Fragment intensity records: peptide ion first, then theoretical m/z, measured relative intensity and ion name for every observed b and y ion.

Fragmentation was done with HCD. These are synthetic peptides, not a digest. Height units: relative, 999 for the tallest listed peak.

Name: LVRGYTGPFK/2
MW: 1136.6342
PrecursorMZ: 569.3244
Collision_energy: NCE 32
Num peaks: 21
147.113 420 y1
213.160 30 b2
294.181 60 y2
369.261 50 b3
374.211 60 b7^2
391.234 140 y3
422.737 60 b8^2
426.282 10 b4
448.255 110 y4
463.248 20 y8^2
512.782 30 y9^2
549.303 50 y5
589.346 50 b5
690.393 90 b6
712.366 20 y6
747.415 999 b7
769.388 80 y7
844.468 30 b8
925.489 30 y8
991.536 400 b9
1024.557 10 y9

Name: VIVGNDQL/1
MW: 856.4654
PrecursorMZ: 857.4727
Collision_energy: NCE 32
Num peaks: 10
213.160 999 b2
260.160 280 y2
312.228 150 b3
375.187 110 y3
483.293 100 b5
489.230 60 y4
546.252 140 y5
598.320 170 b6
645.320 380 y6
726.378 70 b7

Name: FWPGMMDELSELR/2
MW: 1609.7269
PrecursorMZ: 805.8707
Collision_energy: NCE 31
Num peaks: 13
175.119 30 y1
288.203 40 y2
334.155 150 b2
504.278 60 y4
617.362 60 y5
639.297 999 y11^2
732.336 30 y12^2
746.404 100 y6
861.431 130 y7
992.472 130 y8
1123.512 70 y9
1180.534 150 y10
1277.586 509 y11

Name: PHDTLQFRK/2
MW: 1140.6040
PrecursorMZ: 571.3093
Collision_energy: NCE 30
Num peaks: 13
147.113 30 y1
235.119 599 b2
350.146 90 b3
450.282 30 y3
454.253 20 y7^2
498.257 30 b8^2
522.783 999 y8^2
564.278 20 b5
578.341 90 y4
691.425 80 y5
792.473 310 y6
907.500 759 y7
1044.558 90 y8

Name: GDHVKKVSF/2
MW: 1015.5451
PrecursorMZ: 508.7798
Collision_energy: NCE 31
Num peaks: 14
166.086 440 y1
253.118 729 y2
310.115 729 b3
382.724 140 b7^2
409.183 280 b4
422.756 999 y7^2
426.240 450 b8^2
480.282 240 y4
537.278 100 b5
608.377 460 y5
665.373 140 b6
707.445 340 y6
764.441 290 b7
851.473 80 b8

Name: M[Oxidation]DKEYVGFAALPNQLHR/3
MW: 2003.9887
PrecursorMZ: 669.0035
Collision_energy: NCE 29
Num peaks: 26
175.119 60 y1
312.178 40 y2
382.712 320 y6^2
420.184 20 b7^2
425.262 20 y3
439.254 70 y7^2
474.772 20 y8^2
493.718 190 b8^2
510.291 10 y9^2
529.237 270 b9^2
553.320 30 y4
564.755 70 b10^2
612.336 10 y11^2
667.363 60 y5
683.271 20 b5
764.416 999 y6
782.339 40 b6
839.360 110 b7
877.500 90 y7
948.537 90 y8
986.429 50 b8
1019.574 30 y9
1057.466 40 b9
1128.503 140 b10
1223.664 10 y11
1241.587 20 b11

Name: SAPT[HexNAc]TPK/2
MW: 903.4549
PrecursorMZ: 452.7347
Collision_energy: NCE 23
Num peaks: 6
147.113 40 y1
159.076 549 b2
244.166 230 y2
345.213 50 y3
373.700 999 y5^2
746.393 919 y5

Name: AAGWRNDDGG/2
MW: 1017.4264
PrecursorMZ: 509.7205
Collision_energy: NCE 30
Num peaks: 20
133.061 250 y2
143.081 470 b2
200.103 80 b3
248.088 40 y3
386.182 30 b4
410.173 20 y7^2
438.683 90 y8^2
443.694 40 b8^2
472.204 20 b9^2
474.202 90 y9^2
477.158 10 y5
542.283 40 b5
633.259 210 y6
656.326 30 b6
771.353 80 b7
819.338 150 y7
876.359 999 y8
886.380 190 b8
943.402 10 b9
947.397 140 y9

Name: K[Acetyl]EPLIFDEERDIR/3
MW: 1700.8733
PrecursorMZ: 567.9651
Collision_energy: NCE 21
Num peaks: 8
288.203 110 y2
300.155 180 b2
540.259 20 y8^2
596.801 20 y9^2
653.344 10 y10^2
701.870 999 y11^2
707.846 130 b11^2
766.391 30 y12^2

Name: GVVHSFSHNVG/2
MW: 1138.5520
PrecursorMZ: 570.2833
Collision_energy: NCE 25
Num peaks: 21
157.097 40 b2
175.108 10 y2
256.166 30 b3
289.151 50 y3
393.224 110 b4
426.210 140 y4
442.704 220 y8^2
480.257 40 b5
483.233 999 b9^2
492.238 160 y9^2
513.242 30 y5
532.767 769 b10^2
541.773 10 y10^2
627.325 20 b6
660.310 30 y6
714.357 30 b7
747.342 130 y7
851.416 60 b8
884.401 90 y8
965.459 20 b9
983.469 20 y9

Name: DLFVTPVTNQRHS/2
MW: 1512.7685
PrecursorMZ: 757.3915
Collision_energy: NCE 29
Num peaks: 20
229.118 380 b2
243.109 30 y2
376.187 739 b3
399.210 30 y3
469.744 310 y8^2
475.255 200 b4
520.268 220 y9^2
527.268 30 y4
569.802 70 y10^2
576.303 150 b5
641.311 60 y5
643.336 100 y11^2
699.878 10 y12^2
704.870 20 b12^2
742.359 120 y6
841.427 40 y7
938.480 999 y8
1039.528 450 y9
1138.596 130 y10
1285.665 20 y11

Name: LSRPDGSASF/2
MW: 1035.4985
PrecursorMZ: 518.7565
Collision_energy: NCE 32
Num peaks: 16
166.086 999 y1
201.123 20 b2
253.118 669 y2
313.666 10 b6^2
357.182 50 b7^2
357.224 130 b3
392.701 80 b8^2
436.217 130 b9^2
569.304 240 b5
626.326 90 b6
680.289 30 y7
713.358 340 b7
784.395 939 b8
836.390 40 y8
871.427 599 b9
923.422 80 y9

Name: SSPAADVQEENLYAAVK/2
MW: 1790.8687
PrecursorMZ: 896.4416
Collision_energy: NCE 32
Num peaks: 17
147.113 281 y1
246.181 359 y2
272.124 156 b3
317.218 281 y3
343.161 250 b4
388.255 515 y4
551.319 421 y5
664.403 219 y6
778.446 297 y7
809.410 859 y15^2
907.488 328 y8
1036.531 702 y9
1164.589 999 y10
1263.658 656 y11
1378.685 640 y12
1449.722 546 y13
1520.759 203 y14